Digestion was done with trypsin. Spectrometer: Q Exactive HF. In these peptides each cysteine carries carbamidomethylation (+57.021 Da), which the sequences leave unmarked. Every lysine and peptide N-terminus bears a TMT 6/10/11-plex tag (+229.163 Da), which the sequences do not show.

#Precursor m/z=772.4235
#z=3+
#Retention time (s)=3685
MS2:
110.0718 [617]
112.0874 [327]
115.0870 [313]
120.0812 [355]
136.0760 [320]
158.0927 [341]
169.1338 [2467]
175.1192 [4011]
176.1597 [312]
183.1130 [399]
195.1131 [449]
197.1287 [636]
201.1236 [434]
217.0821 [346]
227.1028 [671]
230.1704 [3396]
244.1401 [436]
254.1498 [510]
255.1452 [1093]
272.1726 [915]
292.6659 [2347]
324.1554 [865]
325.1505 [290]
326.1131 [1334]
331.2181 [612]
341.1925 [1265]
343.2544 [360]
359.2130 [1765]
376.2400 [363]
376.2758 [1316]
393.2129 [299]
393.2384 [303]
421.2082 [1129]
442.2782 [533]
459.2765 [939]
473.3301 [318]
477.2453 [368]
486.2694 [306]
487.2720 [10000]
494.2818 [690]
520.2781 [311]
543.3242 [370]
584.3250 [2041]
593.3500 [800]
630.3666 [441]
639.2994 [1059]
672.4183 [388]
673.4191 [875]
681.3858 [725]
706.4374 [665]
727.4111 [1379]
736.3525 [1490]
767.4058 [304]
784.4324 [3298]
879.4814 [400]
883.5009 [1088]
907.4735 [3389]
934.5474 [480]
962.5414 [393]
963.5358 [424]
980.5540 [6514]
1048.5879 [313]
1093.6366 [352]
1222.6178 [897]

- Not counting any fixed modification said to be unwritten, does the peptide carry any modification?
  No modification to report.

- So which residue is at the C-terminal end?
  Arginine, written R.

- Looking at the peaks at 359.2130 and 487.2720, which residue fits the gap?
  They sit 128.0590 apart, and that matches glutamine (Q) (residue mass 128.0586).

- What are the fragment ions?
    175.1192 y1 +R
  272.1726 y2 +P
  442.2782 y4 +GL
  543.3242 y5 +T
  727.4111 y7 +PS
  784.4324 y8 +G
  883.5009 y9 +V
  980.5540 y10 +P
  1093.6366 y11 +I
  359.2130 b1 +E
  487.2720 b2 +Q
  584.3250 b3 +P
  907.4735 b6 +PPE
  1222.6178 b9 +VTD
  158.0927 y1-NH3
  255.1452 y2-NH3
  767.4058 y8-NH3
  962.5414 y10-H2O
  963.5358 y10-NH3
  331.2181 a1
  459.2765 a2
  879.4814 a6
  169.1338 internal-PV-CO
  183.1130 internal-VT-H2O
  195.1131 internal-PP
  197.1287 internal-PV
  201.1236 internal-VT
  217.0821 internal-TD
  227.1028 internal-PE
  254.1498 internal-PVG
  324.1554 internal-PPE
  421.2082 internal-PPPE
  520.2781 internal-PPPEV
  639.2994 internal-PPEVTD
  112.0874 imm R-NH3
  230.1704 intact tag

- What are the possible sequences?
  EQPPPEVTDIPVGPSTGLPR (confident, 99%)

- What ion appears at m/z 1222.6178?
  For m/z 1222.6178, the assignment is b9: the first 9 residues (EQPPPEVTD), charge 1+.

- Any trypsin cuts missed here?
  The peptide contains none.

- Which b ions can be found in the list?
  b1, b2, b3, b6 and b9.

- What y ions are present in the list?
  y1, y2, y4, y5, y7, y8, y9, y10 and y11.